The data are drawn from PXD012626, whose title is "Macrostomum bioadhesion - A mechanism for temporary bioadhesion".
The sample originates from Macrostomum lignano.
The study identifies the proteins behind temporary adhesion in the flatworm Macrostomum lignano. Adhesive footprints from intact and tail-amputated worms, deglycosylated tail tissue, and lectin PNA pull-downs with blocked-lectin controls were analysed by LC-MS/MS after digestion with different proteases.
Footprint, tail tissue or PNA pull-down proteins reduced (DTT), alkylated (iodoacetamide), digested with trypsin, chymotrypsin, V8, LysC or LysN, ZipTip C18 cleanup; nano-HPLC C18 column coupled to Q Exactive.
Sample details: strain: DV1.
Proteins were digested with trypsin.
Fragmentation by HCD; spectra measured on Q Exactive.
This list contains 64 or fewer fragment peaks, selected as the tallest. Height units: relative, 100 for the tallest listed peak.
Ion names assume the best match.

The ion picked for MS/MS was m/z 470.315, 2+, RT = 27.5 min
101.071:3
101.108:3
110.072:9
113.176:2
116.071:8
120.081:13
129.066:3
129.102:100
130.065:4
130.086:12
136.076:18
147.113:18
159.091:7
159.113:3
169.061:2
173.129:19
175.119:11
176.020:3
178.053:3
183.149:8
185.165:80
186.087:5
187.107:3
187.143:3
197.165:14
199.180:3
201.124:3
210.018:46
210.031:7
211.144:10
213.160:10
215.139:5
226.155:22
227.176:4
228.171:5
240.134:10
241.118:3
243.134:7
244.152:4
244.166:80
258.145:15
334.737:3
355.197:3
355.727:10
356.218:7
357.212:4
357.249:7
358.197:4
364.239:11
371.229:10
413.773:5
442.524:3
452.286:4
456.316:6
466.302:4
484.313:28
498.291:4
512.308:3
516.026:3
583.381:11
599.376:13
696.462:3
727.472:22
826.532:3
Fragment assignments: y1 +K 147.113; y2 +P 244.166; y3 +L 357.249; y5 +EL 599.376; y6 +K 727.472; y6^2 364.239; y7 +V 826.532; y7^2 413.773; b2 +LV 213.160; b5 +KEL 583.381; b6 +L 696.462; y1-18 129.102; y1-17 130.086; y2-18 226.155; y6-17^2 355.727; b4-18 452.286; a2 185.165; ELL internal 356.218; VKE internal 357.212; KEL internal 371.229; KELL internal 484.313; imm(K) 101.108
Sequence: LVKELLPK
ID confidence: secure, 99%
Cleavages seen: 6 of 7 | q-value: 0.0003 | Order not shown by the fragments: E4-L5